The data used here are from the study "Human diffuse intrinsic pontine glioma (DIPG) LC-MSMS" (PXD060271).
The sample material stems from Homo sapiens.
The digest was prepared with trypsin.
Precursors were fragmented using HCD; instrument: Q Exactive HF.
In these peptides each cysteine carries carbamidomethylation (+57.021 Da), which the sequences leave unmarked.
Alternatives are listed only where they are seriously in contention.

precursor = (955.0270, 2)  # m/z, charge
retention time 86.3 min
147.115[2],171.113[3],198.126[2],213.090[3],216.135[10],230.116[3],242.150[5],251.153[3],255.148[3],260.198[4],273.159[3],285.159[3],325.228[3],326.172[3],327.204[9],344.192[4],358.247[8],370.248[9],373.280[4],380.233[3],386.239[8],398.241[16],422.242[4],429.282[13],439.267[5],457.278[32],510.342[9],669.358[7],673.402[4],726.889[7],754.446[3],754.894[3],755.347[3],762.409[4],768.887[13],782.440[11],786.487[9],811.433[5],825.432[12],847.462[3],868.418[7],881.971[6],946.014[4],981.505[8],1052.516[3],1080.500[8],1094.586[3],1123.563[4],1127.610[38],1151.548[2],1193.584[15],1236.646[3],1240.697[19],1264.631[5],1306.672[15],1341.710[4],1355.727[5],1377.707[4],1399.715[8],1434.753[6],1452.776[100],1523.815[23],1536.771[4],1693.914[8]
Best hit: SKGLAPDLPEDLYHLIK [99%]
PTMs: none
Theoretical neutral mass: 1908.0357 Da
Mass error: +2.0 ppm
Cleavages seen: 13 of 16
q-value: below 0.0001
Measured neutral mass: 1908.039 Da
Stretches of unproven order: S1-K2, P9-D11
Ion assignments: 147.115 (y1); 171.113 (int GL); 198.126 (b2-H2O); 216.135 (b2); 242.150 (int GLA); 255.148 (b3-H2O); 260.198 (y2); 273.159 (b3); 326.172 (int PDL); 358.247 (a4); 370.248 (int KGLA); 373.280 (y3); 386.239 (b4); 429.282 (a5); 439.267 (b5-H2O); 457.278 (b5); 510.342 (y4); 669.358 (b7); 673.402 (y5); 726.889 (y12++); 754.446 (a8); 762.409 (y13++); 768.887 (b14++); 782.440 (b8); 786.487 (y6); 825.432 (b15++); 847.462 (y15++); 881.971 (b16++); 946.014 (precursor-H2O++); 1123.563 (b11); 1127.610 (y9); 1236.646 (b12); 1240.697 (y10); 1355.727 (y11); 1399.715 (b13); 1434.753 (y12-H2O); 1452.776 (y12); 1523.815 (y13); 1536.771 (b14); 1693.914 (y15)